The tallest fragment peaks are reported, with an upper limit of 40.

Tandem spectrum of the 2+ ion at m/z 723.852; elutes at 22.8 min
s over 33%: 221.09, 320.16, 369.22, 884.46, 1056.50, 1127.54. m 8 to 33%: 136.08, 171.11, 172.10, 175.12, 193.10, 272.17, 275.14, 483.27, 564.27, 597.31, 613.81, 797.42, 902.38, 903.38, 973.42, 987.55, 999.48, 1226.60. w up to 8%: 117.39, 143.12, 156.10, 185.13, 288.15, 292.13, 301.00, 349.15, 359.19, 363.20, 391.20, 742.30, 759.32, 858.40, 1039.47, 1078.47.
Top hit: GYVAGDSK(+72.02)NNPPR (strong)
Chemical formula: C61H95N19O22; Matched intensity: 85%; Bond coverage: 11 of 12; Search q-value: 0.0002; Protein: Elongation factor 1-alpha 2 (LOC113215592, A0A9C6XDZ3); Order not shown by the fragments: G1-Y2
Peak assignments: 136.08 is imm Y, 143.12 is VA-CO internal, 171.11 is VA internal, 175.12 is y1, 193.10 is a2, 221.09 is b2, 272.17 is y2, 288.15 is SK(+72.02) internal, 320.16 is b3, 363.20 is a4, 369.22 is y3, 391.20 is b4, 483.27 is y4, 564.27 is y10^2+, 597.31 is y5, 613.81 is y11^2+, 797.42 is y6, 884.46 is y7, 999.48 is y8, 1039.47 is y9-NH3, 1056.50 is y9, 1078.47 is b10, 1127.54 is y10, 1226.60 is y11

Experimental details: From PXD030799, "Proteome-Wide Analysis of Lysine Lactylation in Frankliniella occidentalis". The biological source of the sample is Frankliniella sp. BIOUG14947-G11. Sample conditions: material: whole insect; extract: anti-lactyllysine immunoaffinity enrichment. The proteins underwent trypsin digestion. Spectra from Q Exactive HF, fragmentation method HCD.